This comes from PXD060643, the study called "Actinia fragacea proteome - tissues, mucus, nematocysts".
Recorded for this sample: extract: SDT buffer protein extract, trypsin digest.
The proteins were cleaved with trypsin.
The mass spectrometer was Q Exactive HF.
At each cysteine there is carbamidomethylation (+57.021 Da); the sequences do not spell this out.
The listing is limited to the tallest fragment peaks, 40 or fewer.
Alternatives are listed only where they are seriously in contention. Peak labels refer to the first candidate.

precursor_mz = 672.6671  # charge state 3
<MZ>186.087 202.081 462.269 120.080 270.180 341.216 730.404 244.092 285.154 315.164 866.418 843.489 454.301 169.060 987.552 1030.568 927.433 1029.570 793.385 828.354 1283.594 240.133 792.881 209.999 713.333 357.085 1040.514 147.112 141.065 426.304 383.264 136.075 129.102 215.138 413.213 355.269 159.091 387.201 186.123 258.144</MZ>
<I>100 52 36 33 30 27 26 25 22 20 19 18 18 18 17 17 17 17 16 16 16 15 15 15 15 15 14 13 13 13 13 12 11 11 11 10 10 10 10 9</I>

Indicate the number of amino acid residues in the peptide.
Residues: 17.

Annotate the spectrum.
y_1 at 147.112, y_3 at 413.213, y_5 at 713.333, y_6 at 828.354, y_7 at 927.433, y_8 at 1040.514, y_10 at 1283.594, y_13++ at 792.881, y_14++ at 866.418, b_2 at 186.087, b_3 at 285.154, y_1-H2O at 129.102, y_2-H2O at 258.144, b_2-NH3 at 169.060, b_14-H2O++ at 793.385, int TL at 215.138, int NE at 244.092, immonium F at 120.080, immonium Y at 136.075

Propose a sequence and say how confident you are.
ANVFSTLNELVDHYHEK (confident)

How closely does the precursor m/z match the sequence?
Calc. m/z 672.6656, error +2.3 ppm.

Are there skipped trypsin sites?
No, none.